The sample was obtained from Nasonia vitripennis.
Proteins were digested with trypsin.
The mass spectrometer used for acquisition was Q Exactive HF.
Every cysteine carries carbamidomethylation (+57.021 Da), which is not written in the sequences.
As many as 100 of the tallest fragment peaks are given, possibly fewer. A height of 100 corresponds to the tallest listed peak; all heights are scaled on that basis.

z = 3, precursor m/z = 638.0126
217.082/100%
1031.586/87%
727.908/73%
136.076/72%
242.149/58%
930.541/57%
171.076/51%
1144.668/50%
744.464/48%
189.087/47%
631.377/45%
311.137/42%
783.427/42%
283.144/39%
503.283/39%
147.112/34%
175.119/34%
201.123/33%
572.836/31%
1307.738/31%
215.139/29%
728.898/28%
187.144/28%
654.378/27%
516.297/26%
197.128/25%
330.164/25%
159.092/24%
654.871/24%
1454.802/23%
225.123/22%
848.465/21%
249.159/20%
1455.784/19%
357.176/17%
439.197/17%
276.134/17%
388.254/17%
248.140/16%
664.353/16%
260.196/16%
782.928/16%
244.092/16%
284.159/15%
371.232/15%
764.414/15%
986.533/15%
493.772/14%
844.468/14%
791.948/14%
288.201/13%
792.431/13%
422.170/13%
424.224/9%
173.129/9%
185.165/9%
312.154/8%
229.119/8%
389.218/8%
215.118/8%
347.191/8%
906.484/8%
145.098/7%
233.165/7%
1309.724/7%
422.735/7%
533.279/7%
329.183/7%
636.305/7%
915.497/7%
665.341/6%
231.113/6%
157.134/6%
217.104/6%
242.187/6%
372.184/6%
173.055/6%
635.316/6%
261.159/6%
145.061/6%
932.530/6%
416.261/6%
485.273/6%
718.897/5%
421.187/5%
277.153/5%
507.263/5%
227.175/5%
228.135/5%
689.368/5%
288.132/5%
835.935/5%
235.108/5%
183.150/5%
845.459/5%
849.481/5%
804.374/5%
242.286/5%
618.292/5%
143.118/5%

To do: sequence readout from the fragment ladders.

The precursor m/z of 638.0126 at charge 3+ translates to a neutral mass of 1911.016 Da.

Here is the y series, read from the C-terminus and starting from water plus a proton (19.018):
y1 147.112: +128.094 = K
y2 260.196: +113.084 = L/I
y3 388.254: +128.058 = Q
y4 503.283: +115.029 = D
y5 631.377: +128.094 = K
y6 744.464: +113.087 = L/I
y7 930.541: +186.077 = W
y8 1031.586: +101.045 = T
y9 1144.668: +113.082 = L/I
y10 1307.738: +163.070 = Y
y11 1454.802: +147.064 = F
Whole peptide (MH+) minus the last y ion: 457.22 = a stretch that the mass alone does not identify

The b series goes from the N-terminus, and its starting value is a proton (1.007):
b2 217.082: +216.075 = a gap that could be D + T, or E + S
b3 330.164: +113.082 = L/I

Between the cleavages of b 330.164 and y 1454.802, by the precursor mass: 128.06 = Q

These steps get as far as (216.075 Da)LQFYLTWLKDQLK, leaving the gaps open. Leu and Ile weigh the same, so both are written L.

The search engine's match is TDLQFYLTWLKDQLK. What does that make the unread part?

Gap 216.075 -> TD (216.075)
Its calculated mass is 1911.014 Da, and the precursor gives 1911.016.

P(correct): 99%
Peak assignments:
217.082 b2
1031.586 y8
727.908 y11 2+
136.076 immonium Y
242.149 int. LQ
930.541 y7
1144.668 y9
744.464 y6
189.087 a2
631.377 y5
311.137 int. FY
783.427 y12-NH3 2+
283.144 int. FY-CO
503.283 y4
147.112 y1
201.123 int. DL-CO
572.836 y9 2+
1307.738 y10
215.139 int. LT
187.144 int. LT-CO
654.378 y10 2+
516.297 y8 2+
197.128 int. LT-H2O
330.164 b3
159.092 immonium W
1454.802 y11
249.159 int. YL-CO
357.176 int. DLQ
439.197 int. QFY
276.134 int. QF
388.254 y3
248.140 int. QF-CO
260.196 y2
782.928 y12-H2O 2+
244.092 int. DQ
371.232 y3-NH3
424.224 int. FYL
312.154 b3-H2O
229.119 int. DL
389.218 int. LQF
242.187 y2-H2O
485.273 y4-H2O
718.897 y11-H2O 2+
277.153 int. YL
288.132 int. TW